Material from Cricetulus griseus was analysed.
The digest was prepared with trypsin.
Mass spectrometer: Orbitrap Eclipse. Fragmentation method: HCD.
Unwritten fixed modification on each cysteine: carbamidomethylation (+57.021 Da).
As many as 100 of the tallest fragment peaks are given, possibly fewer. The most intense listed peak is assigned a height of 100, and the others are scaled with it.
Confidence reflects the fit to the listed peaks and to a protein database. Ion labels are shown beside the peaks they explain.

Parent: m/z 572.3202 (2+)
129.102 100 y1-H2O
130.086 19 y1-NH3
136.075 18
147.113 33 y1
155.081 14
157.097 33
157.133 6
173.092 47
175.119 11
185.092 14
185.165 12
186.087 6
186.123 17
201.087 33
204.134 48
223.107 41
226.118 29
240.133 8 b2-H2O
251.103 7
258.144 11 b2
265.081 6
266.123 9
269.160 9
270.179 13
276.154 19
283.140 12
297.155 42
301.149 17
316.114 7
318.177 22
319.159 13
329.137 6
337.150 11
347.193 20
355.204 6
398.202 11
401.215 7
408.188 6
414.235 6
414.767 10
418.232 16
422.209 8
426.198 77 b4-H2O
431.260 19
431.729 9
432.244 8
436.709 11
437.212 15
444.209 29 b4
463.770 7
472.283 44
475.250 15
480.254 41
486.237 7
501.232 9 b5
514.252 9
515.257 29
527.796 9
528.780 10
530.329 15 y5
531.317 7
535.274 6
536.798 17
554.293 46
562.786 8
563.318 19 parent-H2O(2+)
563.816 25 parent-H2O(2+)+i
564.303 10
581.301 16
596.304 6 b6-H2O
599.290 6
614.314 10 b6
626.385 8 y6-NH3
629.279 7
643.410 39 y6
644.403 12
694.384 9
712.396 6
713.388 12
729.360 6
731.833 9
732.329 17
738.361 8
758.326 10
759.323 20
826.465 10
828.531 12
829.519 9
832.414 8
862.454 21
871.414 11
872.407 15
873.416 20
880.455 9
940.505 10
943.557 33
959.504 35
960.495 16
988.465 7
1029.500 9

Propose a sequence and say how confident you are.
  KEEGGLKGTPK | 95%

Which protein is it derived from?
Neurite extension and migration factor isoform X2 (Nexmif, A0A9J7GMK1), residues 667 to 677 (shared; other genes: 1).

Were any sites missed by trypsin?
Count: 2. Location: after K1 and K7.

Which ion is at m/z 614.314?
For m/z 614.314, the assignment is b6: the first 6 residues (KEEGGL), charge 1+.

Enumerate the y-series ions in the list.
y1, y5 and y6.